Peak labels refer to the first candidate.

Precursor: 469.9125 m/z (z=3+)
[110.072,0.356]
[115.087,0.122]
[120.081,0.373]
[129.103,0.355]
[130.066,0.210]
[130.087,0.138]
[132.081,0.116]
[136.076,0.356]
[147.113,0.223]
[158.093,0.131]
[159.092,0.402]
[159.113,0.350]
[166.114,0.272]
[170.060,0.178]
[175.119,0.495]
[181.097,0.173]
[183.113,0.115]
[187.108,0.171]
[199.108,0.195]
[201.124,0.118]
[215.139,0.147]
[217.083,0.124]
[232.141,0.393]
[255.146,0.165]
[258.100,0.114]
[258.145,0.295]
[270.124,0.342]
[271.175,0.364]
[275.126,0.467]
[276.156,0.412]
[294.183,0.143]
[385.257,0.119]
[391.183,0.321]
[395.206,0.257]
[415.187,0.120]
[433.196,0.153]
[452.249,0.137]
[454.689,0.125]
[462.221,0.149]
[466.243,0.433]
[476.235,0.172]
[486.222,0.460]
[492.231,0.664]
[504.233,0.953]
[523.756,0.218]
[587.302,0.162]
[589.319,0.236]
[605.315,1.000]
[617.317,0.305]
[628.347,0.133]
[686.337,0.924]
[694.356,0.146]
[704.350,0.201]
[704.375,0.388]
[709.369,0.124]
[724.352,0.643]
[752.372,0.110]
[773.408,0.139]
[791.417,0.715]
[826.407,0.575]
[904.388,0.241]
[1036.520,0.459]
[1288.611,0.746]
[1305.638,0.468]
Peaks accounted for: y1 at 147.113, y2 at 276.156, y3 at 391.183, y4 at 492.231, y5 at 605.315, y7 at 791.417, b2 at 275.126, b4 at 433.196, b5 at 504.233, b6 at 617.317, b7 at 704.350, y1-H2O at 129.103, y1-NH3 at 130.087, y2-H2O at 258.145, y5-H2O at 587.302, y7-H2O at 773.408, b4-H2O at 415.187, b5-H2O at 486.222, b7-H2O at 686.337, a5 at 476.235, a6 at 589.319, int. SV-CO at 159.113, int. IS-H2O at 183.113, int. SV at 187.108, int. IS at 201.124, int. LT at 215.139, int. TD at 217.083, imm(H) at 110.072
Possible peptides: {"HHASAISVLTDEK": 0.99}
Modifications: none
Elemental formula: C60H98N18O21
Mass error: +0.2 ppm
Matched intensity: 49%
Backbone bonds with an ion: 10 of 12
Measured neutral mass: 1406.716 Da

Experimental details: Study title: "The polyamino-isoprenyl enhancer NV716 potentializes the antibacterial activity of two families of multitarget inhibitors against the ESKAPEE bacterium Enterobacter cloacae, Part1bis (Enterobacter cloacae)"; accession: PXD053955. This one is from Enterobacter cloacae. Conditions of this sample: strain: ATCC 23355; material: cell lysate; extract: streptavidin enrichment of click-labelled proteins. The proteins had been digested by trypsin. Instrument | Q Exactive Plus. Where isotope peaks gave a fragment's charge, it was converted to its singly charged m/z.